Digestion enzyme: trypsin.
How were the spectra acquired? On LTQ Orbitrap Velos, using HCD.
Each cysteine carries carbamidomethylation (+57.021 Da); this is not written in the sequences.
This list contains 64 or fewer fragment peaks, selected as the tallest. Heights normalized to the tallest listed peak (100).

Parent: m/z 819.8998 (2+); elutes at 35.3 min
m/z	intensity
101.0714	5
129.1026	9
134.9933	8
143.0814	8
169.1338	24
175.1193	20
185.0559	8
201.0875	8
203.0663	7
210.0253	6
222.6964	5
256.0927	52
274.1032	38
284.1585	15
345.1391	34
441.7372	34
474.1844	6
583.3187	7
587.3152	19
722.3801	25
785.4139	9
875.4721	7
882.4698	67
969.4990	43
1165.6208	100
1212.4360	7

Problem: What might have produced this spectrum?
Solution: {"DSAAEPVSPPTPTVDR": "very strong"}

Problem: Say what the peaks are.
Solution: 175.1193 [y1 +R], 587.3152 [y5], 785.4139 [y7 +PT], 882.4698 [y8 +P], 441.7372 [y8(2+)], 969.4990 [y9 +S], 1165.6208 [y11 +PV], 583.3187 [y11(2+)], 203.0663 [b2 +DS], 274.1032 [b3 +A], 345.1391 [b4 +A], 474.1844 [b5 +E], 185.0559 [b2-H2O], 256.0927 [b3-H2O], 143.0814 [int. AA], 201.0875 [int. AE], 284.1585 [int. PVS]

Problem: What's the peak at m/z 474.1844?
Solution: For m/z 474.1844, the assignment is b5: the first 5 residues (DSAAE), charge 1+.

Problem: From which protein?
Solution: RE1-silencing transcription factor (Rest, Q8VIG1), residues 943 to 958.

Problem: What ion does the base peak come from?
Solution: The peak at m/z 1165.6208 belongs to y11, i.e. the last 11 residues (PVSPPTPTVDR), charge 1+.

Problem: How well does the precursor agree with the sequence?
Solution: Calculation gives m/z 819.9021, hence an error of -2.8 ppm.